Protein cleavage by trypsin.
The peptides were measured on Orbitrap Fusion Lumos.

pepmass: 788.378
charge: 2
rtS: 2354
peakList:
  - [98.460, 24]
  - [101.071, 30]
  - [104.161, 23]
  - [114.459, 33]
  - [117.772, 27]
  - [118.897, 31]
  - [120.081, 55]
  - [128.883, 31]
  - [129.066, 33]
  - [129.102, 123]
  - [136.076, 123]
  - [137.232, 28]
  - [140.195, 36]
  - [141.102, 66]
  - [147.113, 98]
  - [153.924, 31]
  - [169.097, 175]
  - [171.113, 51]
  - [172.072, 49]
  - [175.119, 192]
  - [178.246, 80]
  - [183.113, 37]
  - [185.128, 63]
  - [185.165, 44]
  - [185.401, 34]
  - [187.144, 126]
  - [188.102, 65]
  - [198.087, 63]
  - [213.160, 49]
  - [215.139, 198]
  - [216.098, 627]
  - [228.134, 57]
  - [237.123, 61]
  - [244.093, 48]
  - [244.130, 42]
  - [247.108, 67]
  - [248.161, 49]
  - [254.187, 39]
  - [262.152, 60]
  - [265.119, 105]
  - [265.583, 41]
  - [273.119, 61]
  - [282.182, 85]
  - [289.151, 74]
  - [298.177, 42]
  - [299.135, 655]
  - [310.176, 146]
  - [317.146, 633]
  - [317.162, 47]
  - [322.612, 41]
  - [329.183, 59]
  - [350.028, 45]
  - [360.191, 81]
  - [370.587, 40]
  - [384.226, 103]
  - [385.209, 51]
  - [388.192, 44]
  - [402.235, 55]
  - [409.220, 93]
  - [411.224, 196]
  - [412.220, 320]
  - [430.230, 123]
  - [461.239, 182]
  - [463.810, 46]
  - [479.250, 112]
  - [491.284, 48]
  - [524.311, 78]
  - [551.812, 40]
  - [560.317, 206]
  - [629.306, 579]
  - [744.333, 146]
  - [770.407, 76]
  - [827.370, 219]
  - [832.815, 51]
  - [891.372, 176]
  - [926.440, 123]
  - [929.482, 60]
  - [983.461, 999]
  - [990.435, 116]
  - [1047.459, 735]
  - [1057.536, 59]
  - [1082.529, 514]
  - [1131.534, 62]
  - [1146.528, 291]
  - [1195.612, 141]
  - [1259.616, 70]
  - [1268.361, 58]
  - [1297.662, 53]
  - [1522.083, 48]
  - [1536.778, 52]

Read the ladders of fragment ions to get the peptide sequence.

Precursor (2+) at m/z 788.378: neutral mass 1574.741 Da.

y series, C-terminal residue first, counted from water plus a proton (19.018):
y1 175.119: +156.101 = R
y2 262.152: +87.033 = S
y3 409.220: +147.068 = F
y5 629.306: +220.086 = a mass that would fit G + Y
y6 744.333: +115.027 = D
y7 891.372: +147.039 = M(+15.99)
y8 990.435: +99.063 = V
y9 1047.459: +57.024 = G
y10 1146.528: +99.069 = V
y11 1259.616: +113.088 = L/I
From the last y ion to the whole peptide (MH+): 316.13 = a mass that would fit C(+57.02) + R

Series: b; read from: N-terminus; start: a proton (1.007):
b2 216.098: +215.091 = a mass that would fit N + T, or Q + S
b3 317.146: +101.048 = T
b4 430.230: +113.084 = L/I

The steps fix <215.091>TLVGVM[+15.9949]D<220.086>FSR, where a mass stands for residues that they leave open. L = Leu or Ile.

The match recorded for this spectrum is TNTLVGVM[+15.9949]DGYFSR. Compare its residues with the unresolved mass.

215.091 = TN (calculated 215.091)
220.086 = GY (calculated 220.085)
Whole peptide: calculated 1574.740 Da, measured 1574.741.

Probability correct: 99%
Peaks accounted for: 120.081: immonium F, 136.076: immonium Y, 175.119: y1, 185.165: int LV-CO, 187.144: int TL-CO, 188.102: a2, 198.087: b2-H2O, 213.160: int LV, 215.139: int TL, 216.098: b2, 262.152: y2, 289.151: a3, 299.135: b3-H2O, 317.146: b3, 329.183: int NTL, 402.235: a4, 409.220: y3, 412.220: b4-H2O, 430.230: b4, 629.306: y5, 744.333: y6, 827.370: y7-CH4SO, 891.372: y7, 926.440: y8-CH4SO, 983.461: y9-CH4SO, 990.435: y8, 1047.459: y9, 1082.529: y10-CH4SO, 1146.528: y10, 1195.612: y11-CH4SO, 1259.616: y11